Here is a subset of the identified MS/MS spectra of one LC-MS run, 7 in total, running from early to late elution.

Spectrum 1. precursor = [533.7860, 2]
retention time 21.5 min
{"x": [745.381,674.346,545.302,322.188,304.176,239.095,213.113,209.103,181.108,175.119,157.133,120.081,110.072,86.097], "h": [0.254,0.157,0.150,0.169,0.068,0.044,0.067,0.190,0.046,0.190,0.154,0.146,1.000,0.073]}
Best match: ALHAEAGLER
Certainty: good
Also possible: -
Modified residues: none
Ions assigned: 175.12: y1, 545.30: y5, 674.35: y6, 745.38: y7, 322.19: b3, 304.18: b3-H2O, 157.13: a2, 181.11: int(HA-CO), 209.10: int(HA), 86.10: Imm-L/I, 110.07: Imm-H

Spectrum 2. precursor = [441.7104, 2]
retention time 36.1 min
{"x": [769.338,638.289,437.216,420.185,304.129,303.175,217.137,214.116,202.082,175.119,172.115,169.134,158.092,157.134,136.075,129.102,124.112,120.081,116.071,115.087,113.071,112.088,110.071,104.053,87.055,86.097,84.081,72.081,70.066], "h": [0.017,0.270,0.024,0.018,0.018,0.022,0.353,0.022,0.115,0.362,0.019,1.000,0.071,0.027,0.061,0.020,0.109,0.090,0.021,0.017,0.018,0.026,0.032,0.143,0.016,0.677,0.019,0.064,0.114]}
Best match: LMSNFDR
Certainty: good
Also possible: -
Modified residues: none
Ions assigned: 175.12: y1, 437.22: y3, 638.29: y5, 769.34: y6, 158.09: y1-NH3, 420.19: y3-NH3, 217.14: a2, 202.08: int(SN), 86.10: Imm-L/I, 87.06: Imm-N, 104.05: Imm-M, 112.09: Imm-R-NH3, 120.08: Imm-F

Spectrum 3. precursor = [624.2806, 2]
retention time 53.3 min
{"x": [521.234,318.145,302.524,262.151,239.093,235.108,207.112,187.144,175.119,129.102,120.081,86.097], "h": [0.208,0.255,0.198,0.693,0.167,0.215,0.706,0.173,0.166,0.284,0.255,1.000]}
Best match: SFTIYDSGDSR
Certainty: good
Also possible: -
Modified residues: none
Ions assigned: 175.12: y1, 262.15: y2, 521.23: y5, 235.11: b2, 318.15: b3-H2O, 207.11: a2, 86.10: Imm-L/I, 120.08: Imm-F

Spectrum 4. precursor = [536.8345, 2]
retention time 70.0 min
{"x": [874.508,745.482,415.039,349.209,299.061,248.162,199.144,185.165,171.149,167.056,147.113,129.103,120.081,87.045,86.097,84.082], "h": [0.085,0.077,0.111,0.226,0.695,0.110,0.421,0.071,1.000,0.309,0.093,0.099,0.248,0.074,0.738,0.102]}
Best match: VVELGLITTK
Certainty: firm
Also possible: -
Modified residues: none
Ions assigned: 147.11: y1, 248.16: y2, 349.21: y3, 745.48: y7, 199.14: b2, 129.10: y1-H2O, 171.15: a2, 84.08: Imm-K-NH3, 86.10: Imm-L/I

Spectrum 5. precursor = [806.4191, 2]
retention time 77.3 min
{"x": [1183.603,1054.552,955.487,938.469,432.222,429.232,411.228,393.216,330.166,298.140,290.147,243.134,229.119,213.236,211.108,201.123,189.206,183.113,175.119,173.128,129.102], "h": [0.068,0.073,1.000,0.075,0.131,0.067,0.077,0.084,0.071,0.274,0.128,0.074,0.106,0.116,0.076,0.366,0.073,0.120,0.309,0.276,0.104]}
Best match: EVSIEVPPLTDQER
Certainty: good
Also possible: -
Modified residues: none
Ions assigned: 175.12: y1, 432.22: y3, 955.49: y8, 1054.55: y9, 1183.60: y10, 229.12: b2, 429.23: b4, 938.47: y8-NH3, 211.11: b2-H2O, 298.14: b3-H2O, 411.23: b4-H2O, 201.12: a2, 243.13: int(IE), 330.17: int(SIE)

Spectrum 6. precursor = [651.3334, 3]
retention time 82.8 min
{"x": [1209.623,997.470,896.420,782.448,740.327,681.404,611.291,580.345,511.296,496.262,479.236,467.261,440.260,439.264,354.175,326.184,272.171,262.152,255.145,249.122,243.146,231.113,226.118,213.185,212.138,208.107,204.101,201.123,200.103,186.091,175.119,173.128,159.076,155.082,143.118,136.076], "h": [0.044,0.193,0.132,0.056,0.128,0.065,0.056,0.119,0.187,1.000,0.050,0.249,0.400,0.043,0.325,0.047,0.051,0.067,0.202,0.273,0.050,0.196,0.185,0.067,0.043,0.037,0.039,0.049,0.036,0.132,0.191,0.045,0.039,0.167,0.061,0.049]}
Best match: EFPGAQILVTGVEDPHSR
Certainty: good
Also possible: -
Modified residues: none
Ions assigned: 175.12: y1, 262.15: y2, 496.26: y4, 611.29: y5, 740.33: y6, 896.42: y8, 997.47: y9, 1209.62: y11, 479.24: y4-NH3, 249.12: a2, 155.08: int(PG), 159.08: int(TG), 173.13: int(VT-CO), 200.10: int(AQ), 201.12: int(VT), 226.12: int(PGA), 354.18: int(PGAQ), 467.26: int(PGAQI), 580.35: int(PGAQIL)

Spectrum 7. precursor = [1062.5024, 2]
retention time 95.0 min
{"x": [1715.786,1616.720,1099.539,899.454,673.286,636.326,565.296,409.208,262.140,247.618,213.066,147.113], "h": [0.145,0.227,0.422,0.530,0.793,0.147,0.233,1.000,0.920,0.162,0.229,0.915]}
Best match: TREGNDLIAEMEEAGVFDK
Certainty: firm
Also possible: -
Modified residues: none
Ions assigned: 147.11: y1, 262.14: y2, 409.21: y3, 565.30: y5, 636.33: y6, 673.29: b6, 899.45: b8, 1099.54: b10, 1616.72: b15, 1715.79: b16

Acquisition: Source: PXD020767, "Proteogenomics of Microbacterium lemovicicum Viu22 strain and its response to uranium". Sample source (organism): Microbacterium sp. LEw-1055. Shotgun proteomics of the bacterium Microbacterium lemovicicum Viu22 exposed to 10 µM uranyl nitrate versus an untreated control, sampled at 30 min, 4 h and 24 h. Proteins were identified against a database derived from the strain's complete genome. Recorded for this sample: strain: Viu22. The sample was digested using trypsin. Data acquired on Q Exactive HF.